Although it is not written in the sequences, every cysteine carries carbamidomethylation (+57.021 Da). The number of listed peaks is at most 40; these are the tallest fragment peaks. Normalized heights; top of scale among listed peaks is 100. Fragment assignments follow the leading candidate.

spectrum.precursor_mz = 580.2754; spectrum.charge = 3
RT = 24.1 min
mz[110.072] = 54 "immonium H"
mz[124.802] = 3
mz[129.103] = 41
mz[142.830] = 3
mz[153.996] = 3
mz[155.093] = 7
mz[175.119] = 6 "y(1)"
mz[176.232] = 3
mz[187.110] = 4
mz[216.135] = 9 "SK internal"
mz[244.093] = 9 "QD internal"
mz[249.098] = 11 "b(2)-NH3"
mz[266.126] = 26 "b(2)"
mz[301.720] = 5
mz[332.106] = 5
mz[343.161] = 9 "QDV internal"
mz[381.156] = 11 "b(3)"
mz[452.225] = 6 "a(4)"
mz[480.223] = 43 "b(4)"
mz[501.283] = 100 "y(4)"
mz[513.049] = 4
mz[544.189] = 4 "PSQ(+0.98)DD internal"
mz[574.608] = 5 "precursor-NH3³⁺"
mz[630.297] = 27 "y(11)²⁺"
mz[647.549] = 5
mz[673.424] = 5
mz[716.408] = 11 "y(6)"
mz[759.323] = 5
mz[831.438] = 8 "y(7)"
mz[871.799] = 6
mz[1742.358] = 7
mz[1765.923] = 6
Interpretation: HQDVPSQ(+0.98)DDSKPTQR, 0.99
Mods: deamidation on Q7
Elemental formula: C70H111N23O29
Share of listed intensity explained: 75%
Bond coverage: 7 of 14
Organism: Homo sapiens
Neutral mass: 1737.804 Da
Residues whose order the peaks leave open: H1-Q2, P5-D8, S10-K11, P12-Q14

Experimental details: Source species: Homo sapiens. Protease used: trypsin. Fragmentation mode: HCD.